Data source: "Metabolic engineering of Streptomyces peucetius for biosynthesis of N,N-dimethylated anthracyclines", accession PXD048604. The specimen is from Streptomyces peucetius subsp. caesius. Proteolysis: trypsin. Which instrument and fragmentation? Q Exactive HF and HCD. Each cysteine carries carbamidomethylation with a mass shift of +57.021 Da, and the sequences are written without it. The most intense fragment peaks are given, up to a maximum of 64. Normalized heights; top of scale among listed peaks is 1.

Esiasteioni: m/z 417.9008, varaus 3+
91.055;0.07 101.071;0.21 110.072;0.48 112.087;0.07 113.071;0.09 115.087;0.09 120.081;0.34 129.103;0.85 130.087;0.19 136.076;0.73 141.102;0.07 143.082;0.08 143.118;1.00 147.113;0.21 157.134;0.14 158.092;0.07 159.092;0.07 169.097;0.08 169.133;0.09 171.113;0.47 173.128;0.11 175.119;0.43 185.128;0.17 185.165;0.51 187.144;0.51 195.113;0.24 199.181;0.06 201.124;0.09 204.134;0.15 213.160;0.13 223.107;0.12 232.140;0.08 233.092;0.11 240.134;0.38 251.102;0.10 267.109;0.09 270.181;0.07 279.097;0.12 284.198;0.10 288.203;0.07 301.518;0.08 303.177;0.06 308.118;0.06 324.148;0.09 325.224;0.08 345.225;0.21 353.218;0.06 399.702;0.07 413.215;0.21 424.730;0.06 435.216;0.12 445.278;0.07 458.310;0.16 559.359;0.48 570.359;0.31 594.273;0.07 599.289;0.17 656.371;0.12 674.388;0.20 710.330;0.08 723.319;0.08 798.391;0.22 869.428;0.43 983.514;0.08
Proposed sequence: VAVIAAQWHEK - very high
Modified residues: none | Molecular formula: C58H90N16O15 | Calculated mass: 1250.6772 Da | Matched intensity: 39% | Observed mass: 1250.681 Da | Order taken from the database: V1-A2, A6-Q7, H9-E10
Fragment annotation:
m/z 101.071: Imm-Q
m/z 110.072: Imm-H
m/z 129.103: y1-H2O
m/z 130.087: y1-NH3
m/z 143.118: a2
m/z 147.113: y1
m/z 159.092: Imm-W
m/z 171.113: b2
m/z 270.181: b3
m/z 284.198: int(AVI)
m/z 399.702: y6++
m/z 413.215: y3
m/z 435.216: y7++
m/z 599.289: y4
m/z 710.330: y5-NH3
m/z 798.391: y6
m/z 869.428: y7